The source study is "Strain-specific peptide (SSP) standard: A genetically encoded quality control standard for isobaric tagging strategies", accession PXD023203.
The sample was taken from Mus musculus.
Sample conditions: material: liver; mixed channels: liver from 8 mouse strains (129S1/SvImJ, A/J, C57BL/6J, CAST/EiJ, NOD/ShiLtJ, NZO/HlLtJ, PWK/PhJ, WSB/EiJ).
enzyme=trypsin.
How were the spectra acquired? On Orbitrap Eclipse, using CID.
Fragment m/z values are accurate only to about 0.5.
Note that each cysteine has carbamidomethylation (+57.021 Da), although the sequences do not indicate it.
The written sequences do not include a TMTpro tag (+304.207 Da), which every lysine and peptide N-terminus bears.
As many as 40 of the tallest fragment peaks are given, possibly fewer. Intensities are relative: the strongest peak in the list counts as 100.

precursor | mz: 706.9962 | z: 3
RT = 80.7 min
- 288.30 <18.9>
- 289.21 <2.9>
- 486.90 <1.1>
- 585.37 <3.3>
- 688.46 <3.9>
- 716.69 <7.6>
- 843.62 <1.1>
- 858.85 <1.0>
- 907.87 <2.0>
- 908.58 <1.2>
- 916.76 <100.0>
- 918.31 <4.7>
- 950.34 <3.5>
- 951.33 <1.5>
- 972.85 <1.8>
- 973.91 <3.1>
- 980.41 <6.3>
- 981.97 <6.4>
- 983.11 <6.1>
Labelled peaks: 288.30 -> y2, 688.46 -> y6, 716.69 -> b10++, 916.76 -> b14++
Assignment: EAAQMDMVNDGVEDLR with a sodium ion in place of a proton (+21.982 Da); the site is not settled, 0.40
Observed mass: 2117.967 Da